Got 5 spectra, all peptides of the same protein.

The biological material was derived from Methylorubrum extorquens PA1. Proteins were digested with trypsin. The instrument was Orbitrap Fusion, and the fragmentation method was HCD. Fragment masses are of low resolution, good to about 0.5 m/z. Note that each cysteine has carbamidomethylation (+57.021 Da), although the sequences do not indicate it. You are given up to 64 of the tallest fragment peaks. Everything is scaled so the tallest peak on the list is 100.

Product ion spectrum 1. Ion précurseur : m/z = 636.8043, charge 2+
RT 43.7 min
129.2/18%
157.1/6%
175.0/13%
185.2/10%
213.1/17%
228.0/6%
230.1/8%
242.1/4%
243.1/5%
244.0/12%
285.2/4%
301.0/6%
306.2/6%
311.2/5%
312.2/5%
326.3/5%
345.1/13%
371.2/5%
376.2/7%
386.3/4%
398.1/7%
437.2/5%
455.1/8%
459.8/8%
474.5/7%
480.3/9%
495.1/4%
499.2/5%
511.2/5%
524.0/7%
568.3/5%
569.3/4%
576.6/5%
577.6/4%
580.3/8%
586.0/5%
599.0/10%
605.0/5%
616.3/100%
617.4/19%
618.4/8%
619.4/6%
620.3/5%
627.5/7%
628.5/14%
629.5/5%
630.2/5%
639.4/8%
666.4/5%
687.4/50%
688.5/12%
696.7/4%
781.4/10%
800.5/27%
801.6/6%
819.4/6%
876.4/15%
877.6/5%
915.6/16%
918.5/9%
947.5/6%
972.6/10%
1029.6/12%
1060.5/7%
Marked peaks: [(616.3, "y5"), (687.4, "y6"), (800.5, "y7"), (617.4, "y5 isotope"), (129.2, "b2"), (915.6, "y8"), (688.5, "y6 isotope"), (1029.6, "y10"), (244.0, "b3"), (972.6, "y9"), (639.4, "b8-H2O"), (306.2, "y2"), (801.6, "y7 isotope"), (157.1, "y1-H2O"), (568.3, "b7-H2O")]
Suggested sequence: GADGGDLAPNVMR, probability 99%

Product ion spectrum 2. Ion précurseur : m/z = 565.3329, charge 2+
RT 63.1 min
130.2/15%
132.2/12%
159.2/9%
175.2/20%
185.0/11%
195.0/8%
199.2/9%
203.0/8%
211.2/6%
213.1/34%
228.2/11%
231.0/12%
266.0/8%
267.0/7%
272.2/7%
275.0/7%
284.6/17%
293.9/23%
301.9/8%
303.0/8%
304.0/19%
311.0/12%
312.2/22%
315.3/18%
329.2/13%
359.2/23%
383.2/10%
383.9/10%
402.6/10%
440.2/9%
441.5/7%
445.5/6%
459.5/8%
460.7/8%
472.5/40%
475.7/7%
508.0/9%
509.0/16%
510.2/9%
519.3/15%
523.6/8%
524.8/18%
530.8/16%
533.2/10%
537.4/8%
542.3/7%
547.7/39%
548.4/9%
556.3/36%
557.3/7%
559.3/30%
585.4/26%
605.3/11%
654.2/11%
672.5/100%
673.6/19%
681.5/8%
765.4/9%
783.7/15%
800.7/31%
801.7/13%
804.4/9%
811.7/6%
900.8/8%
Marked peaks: [(672.5, "y6"), (472.5, "y4"), (556.3, "precursor-H2O++"), (213.1, "b2-H2O"), (800.7, "y7"), (585.4, "y5"), (359.2, "y3"), (312.2, "b3-H2O"), (175.2, "y1"), (673.6, "y6 isotope"), (801.7, "y7 isotope"), (231.0, "b2"), (440.2, "b4-H2O"), (203.0, "a2")]
Suggested sequence: ETVQSILAIR, probability 99%

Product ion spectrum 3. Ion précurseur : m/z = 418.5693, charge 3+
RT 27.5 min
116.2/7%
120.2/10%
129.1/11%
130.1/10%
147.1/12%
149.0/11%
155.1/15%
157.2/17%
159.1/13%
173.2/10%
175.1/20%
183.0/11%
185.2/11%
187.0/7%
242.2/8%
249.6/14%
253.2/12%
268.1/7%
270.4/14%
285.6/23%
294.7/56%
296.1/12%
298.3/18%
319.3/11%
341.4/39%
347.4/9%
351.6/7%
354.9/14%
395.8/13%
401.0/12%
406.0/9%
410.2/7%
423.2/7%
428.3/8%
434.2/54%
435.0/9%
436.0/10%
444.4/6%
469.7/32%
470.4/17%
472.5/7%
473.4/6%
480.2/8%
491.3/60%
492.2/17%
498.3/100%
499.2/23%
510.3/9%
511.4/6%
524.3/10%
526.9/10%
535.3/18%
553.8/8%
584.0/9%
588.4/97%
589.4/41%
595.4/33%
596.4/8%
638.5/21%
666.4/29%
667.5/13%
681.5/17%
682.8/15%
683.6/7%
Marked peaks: [(498.3, "b4"), (588.4, "y6"), (491.3, "y5"), (294.7, "y6++"), (434.2, "y4"), (589.4, "y6 isotope"), (595.4, "b5"), (666.4, "b6"), (499.2, "b4 isotope"), (175.1, "y1"), (298.3, "b5++"), (492.2, "y5 isotope"), (157.2, "y1-H2O"), (667.5, "b6 isotope"), (253.2, "b2-NH3"), (242.2, "a2"), (596.4, "b5 isotope")]
Suggested sequence: LRIDPAPGSATR, probability 99%

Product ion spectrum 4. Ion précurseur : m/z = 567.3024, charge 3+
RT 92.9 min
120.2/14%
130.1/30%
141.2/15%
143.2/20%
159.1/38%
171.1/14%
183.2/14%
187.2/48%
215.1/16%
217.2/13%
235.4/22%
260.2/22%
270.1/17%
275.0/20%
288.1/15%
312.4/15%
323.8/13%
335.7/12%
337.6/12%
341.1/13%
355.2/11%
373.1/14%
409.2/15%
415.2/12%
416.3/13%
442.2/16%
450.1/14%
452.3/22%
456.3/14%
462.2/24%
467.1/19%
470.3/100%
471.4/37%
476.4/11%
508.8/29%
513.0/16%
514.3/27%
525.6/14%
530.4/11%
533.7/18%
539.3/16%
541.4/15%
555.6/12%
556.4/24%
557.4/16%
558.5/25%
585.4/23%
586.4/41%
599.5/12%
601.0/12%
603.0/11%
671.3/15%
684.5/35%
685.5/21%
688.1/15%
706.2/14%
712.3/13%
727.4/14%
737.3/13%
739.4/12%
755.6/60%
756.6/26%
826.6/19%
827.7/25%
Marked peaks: [(470.3, "y4"), (755.6, "y7"), (187.2, "b2"), (471.4, "y4 isotope"), (684.5, "y6"), (508.8, "b10++"), (756.6, "y7 isotope"), (558.5, "b11++"), (585.4, "y5"), (260.2, "y2 or a3"), (826.6, "y8"), (288.1, "b3"), (530.4, "b5")]
Suggested sequence: ADTIEASWAAVDPLLK, probability 99%

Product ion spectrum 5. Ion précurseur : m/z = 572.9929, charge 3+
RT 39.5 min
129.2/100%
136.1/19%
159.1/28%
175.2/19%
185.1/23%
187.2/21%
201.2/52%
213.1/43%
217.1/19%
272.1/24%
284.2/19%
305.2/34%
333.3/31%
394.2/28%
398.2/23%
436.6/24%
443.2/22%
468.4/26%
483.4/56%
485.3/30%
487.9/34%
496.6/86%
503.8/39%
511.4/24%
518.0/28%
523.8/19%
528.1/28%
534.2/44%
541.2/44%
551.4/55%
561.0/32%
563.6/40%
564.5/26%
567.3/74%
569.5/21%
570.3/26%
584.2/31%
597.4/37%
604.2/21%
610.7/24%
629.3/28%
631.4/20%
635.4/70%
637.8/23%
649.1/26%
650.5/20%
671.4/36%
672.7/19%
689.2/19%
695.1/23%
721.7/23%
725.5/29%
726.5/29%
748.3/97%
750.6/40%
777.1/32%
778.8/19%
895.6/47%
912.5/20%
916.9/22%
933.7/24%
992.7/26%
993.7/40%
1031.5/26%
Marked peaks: [(129.2, "a1 or y1-H2O"), (748.3, "y8"), (496.6, "y10++"), (567.3, "precursor-H2O+++"), (895.6, "y9"), (750.6, "b14++"), (597.4, "b5"), (671.4, "b12++"), (305.2, "y3"), (561.0, "y11++"), (485.3, "b8++"), (725.5, "b6"), (992.7, "y10"), (468.4, "b4"), (604.2, "y6")]
Suggested sequence: RVVIEKPFGSDLASAK, probability 99%

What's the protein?
Glucose-6-phosphate 1-dehydrogenase (zwf, B7KNZ6).

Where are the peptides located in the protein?
RVVIEKPFGSDLASAK (159-174), ETVQSILAIR (199-208), GADGGDLAPNVMR (375-387), LRIDPAPGSATR (388-399), ADTIEASWAAVDPLLK (450-465).

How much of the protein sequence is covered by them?
67 of 502 residues, which is 13%.